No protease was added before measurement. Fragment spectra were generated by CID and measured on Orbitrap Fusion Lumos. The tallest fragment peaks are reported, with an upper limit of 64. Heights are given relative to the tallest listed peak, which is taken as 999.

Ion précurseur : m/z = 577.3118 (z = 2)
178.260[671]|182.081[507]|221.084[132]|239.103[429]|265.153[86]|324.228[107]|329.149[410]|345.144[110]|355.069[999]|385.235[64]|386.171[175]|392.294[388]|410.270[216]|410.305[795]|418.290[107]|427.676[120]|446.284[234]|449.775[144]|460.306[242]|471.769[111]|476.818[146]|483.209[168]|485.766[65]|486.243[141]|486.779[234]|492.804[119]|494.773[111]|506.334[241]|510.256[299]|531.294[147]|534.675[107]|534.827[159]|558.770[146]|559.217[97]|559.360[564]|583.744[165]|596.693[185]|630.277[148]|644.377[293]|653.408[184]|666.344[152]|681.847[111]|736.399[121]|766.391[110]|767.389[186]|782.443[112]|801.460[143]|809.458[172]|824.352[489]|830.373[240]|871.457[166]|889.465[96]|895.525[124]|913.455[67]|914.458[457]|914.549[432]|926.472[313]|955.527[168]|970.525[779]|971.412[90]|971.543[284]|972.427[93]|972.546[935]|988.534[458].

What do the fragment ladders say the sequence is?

The uncharged mass of the precursor at m/z 577.3118 (2+) is 1152.609 Da.

y ladder as read from the C-terminus, with water plus a proton (19.018) as the base:
y2 265.153: +246.135 = a gap (could be F + V, in either order)
y4 506.334: +241.181 = a gap (could be K + L/I, in either order)
y5 653.408: +147.074 = F
y6 782.443: +129.035 = E
y7 895.525: +113.082 = L/I
Interval from the last y ion to the full peptide (MH+): 258.09 = perhaps E + E

b ions in order from the N-terminus, measured from a proton (1.007):
b? 889.465: +888.458 = unidentified residues
b? 988.534: +99.069 = V
Last b ion to whole peptide (MH+, less water): 147.07 = F

Result: [gap 258.09]LEF[gap 241.181]VF, incomplete where a mass is shown. Read L as L or I.

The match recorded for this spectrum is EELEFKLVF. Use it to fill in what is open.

258.09 = EE (calculated 258.085)
241.181 = KL (calculated 241.179)
Its calculated mass is 1152.607 Da, and the precursor gives 1152.609.

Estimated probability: 0.99
Marked peaks: b8-H2O+ 970.525; b8+ 988.534; y4+ 506.334; y5+ 653.408; b4-H2O+ 483.209; b7-H2O+ 871.457; b5-H2O+ 630.277; y7+ 895.525; y6+ 782.443; b8++ 494.773; b7+ 889.465; y2+ 265.153; b8-H2O++ 485.766